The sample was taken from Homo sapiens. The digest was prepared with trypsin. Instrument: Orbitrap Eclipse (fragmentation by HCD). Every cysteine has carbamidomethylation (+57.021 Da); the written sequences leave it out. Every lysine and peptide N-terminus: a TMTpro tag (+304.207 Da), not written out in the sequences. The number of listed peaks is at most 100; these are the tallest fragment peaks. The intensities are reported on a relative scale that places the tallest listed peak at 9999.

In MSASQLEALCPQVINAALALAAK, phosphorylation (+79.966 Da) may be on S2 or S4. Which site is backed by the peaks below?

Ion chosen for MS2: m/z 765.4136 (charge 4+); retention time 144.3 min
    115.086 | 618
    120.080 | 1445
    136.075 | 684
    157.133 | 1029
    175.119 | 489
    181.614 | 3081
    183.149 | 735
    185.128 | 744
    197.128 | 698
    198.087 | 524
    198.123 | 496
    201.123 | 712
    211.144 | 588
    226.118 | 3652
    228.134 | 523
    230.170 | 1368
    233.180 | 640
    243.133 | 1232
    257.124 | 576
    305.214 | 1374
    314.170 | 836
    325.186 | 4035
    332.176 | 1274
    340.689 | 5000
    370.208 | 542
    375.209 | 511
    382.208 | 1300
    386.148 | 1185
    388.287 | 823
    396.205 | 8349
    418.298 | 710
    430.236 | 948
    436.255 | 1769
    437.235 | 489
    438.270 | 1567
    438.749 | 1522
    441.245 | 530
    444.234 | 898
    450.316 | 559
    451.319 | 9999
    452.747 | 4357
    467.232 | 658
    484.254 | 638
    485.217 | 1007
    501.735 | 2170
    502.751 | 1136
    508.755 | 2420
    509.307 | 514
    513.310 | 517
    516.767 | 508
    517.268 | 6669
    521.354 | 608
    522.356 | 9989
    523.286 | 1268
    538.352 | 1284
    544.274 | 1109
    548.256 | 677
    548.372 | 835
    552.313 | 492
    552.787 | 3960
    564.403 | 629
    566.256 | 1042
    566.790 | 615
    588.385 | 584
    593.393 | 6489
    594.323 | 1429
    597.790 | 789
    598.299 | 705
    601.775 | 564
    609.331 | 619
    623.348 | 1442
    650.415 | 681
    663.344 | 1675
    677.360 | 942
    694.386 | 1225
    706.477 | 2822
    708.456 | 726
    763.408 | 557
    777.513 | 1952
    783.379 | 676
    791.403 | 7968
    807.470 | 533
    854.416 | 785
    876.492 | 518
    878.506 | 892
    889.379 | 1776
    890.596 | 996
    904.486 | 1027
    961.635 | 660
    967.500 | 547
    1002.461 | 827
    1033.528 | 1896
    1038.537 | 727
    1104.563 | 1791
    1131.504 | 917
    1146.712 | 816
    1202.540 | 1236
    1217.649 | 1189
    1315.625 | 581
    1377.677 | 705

The site turns out to be S4: MSAS(ph)QLEALCPQVINAALALAAK. When tested against b2 at 523.286 and b3 at 594.323, the placement at S4 holds and the placement at S2 does not.

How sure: 0.99
Annotation:
* 451.319 = y1
* 522.356 = y2
* 593.393 = y3
* 706.477 = y4
* 777.513 = y5
* 890.596 = y6
* 961.635 = y7
* 1146.712 = y9
* 436.255 = b1
* 523.286 = b2
* 594.323 = b3
* 889.379 = b5
* 1002.461 = b6
* 1131.504 = b7
* 1202.540 = b8
* 1315.625 = b9
* 663.344 = b4-H3PO4
* 791.403 = b5-H3PO4
* 904.486 = b6-H3PO4
* 1033.528 = b7-H3PO4
* 1104.563 = b8-H3PO4
* 1217.649 = b9-H3PO4
* 1377.677 = b10-H3PO4
* 257.124 = int NAA
* 314.170 = int LEA
* 325.186 = int PQV
* 370.208 = int INAA
* 386.148 = int CPQ
* 438.270 = int PQVI
* 485.217 = int CPQV
* 552.313 = int PQVIN
* 623.348 = int PQVINA
* 305.214 = intact tag